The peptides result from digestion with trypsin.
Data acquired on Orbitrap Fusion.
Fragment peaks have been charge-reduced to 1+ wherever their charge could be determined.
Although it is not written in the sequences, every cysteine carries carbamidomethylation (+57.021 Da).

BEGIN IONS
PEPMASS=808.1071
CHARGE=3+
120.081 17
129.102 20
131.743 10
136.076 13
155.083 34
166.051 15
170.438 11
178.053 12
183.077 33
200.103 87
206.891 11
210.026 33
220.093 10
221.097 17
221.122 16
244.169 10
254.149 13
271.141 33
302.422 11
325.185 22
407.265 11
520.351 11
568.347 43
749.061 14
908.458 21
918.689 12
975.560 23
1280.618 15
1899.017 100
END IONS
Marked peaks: internal PG = 155.083; b2-NH3 = 183.077; b2 = 200.103; internal PGV = 254.149; b3 = 271.141; internal APGV = 325.185; internal VPPL = 407.265; internal PPLVL = 520.351; y7 = 908.458; y11 = 1280.618; y17 = 1899.017
Candidate sequences:
1) AQAPGVPPLVLVGSLDHLPEEQR | 60%
2) anything else | 40%